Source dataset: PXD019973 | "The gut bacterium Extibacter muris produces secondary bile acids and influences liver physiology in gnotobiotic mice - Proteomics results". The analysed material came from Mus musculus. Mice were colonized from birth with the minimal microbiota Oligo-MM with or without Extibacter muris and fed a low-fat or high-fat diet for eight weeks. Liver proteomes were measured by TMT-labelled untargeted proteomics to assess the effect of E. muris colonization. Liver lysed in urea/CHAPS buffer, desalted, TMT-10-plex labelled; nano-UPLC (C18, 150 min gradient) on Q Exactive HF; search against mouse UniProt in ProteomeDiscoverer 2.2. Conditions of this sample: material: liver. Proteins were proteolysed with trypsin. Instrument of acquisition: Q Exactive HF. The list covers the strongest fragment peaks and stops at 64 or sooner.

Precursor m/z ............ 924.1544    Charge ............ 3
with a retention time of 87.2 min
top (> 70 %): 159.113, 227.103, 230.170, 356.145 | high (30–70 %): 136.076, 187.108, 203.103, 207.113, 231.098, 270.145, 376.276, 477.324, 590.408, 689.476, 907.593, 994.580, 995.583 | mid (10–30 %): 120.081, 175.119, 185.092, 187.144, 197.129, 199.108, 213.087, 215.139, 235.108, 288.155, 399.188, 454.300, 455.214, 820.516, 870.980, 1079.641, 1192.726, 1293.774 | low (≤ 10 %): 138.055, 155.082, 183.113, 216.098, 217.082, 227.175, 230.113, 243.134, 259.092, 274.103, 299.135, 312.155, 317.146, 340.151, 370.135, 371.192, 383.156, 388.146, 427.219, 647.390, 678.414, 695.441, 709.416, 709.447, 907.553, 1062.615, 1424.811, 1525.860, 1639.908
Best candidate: SVTELNGDTITNTMTLGDIVYK(tmt)R 0.99
Modifications: a TMT 6/10/11-plex tag on K22
Calculated mass: 2769.4422 Da
Matched intensity: 41%
Bond coverage: 12 of 22
Peak assignments: imm Y = 136.076 | a2 = 159.113 | y1 = 175.119 | b2 = 187.108 | tag ion = 230.170 | b3-18 = 270.145 | GDT internal = 274.103 | b3 = 288.155 | TNT-18 internal = 299.135 | TNT internal = 317.146 | NGDT internal = 388.146 | b4-18 = 399.188 | y5^2 = 454.300 | y9^2 = 647.390 | y3-17 = 678.414 | y3 = 695.441 | y13^2 = 870.980 | y5 = 907.593 | y7-17 = 1062.615 | y7 = 1079.641 | y8 = 1192.726 | y9 = 1293.774 | y10 = 1424.811 | y11 = 1525.860 | y12 = 1639.908